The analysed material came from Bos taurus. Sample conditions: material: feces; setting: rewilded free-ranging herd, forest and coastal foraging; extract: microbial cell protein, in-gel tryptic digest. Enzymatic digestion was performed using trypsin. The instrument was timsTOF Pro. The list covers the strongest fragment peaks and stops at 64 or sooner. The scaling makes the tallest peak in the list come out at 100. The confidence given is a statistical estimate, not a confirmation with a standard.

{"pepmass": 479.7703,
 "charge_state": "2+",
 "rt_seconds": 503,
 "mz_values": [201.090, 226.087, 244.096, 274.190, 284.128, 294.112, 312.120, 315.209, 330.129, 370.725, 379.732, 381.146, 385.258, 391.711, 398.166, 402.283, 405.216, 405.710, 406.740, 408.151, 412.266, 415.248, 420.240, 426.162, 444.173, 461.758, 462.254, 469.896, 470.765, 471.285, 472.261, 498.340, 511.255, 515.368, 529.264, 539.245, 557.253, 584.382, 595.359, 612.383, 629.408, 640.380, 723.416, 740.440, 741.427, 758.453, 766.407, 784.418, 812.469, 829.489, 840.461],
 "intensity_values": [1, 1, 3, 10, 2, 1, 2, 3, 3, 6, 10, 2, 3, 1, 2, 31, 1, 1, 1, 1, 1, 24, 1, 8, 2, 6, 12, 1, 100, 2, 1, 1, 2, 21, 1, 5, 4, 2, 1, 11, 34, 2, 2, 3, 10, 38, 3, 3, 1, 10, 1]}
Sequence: EAENLKVR, probability 99%
Modifications: none | Formula: C40H71N13O14 | Explained intensity: 87% | Protein: Complement C3 (C3, Q2UVX4) | Species: Bos taurus | Observed mass: 957.526 Da
Assigned peaks: b_2 at 201.090 | y_2 at 274.190 | b_3-H2O at 312.120 | y_5++ at 315.209 | b_3 at 330.129 | y_6-H2O++ at 370.725 | y_6++ at 379.732 | y_3-NH3 at 385.258 | y_3 at 402.283 | y_7-NH3++ at 406.740 | y_7++ at 415.248 | b_4-H2O at 426.162 | b_4 at 444.173 | p-H2O++ at 470.765 | y_4-NH3 at 498.340 | y_4 at 515.368 | a_5 at 529.264 | b_5-H2O at 539.245 | b_5 at 557.253 | y_5-NH3 at 612.383 | y_5 at 629.408 | y_6-H2O at 740.440 | y_6-NH3 at 741.427 | y_6 at 758.453 | b_7-H2O at 766.407 | b_7 at 784.418 | y_7-NH3 at 812.469 | y_7 at 829.489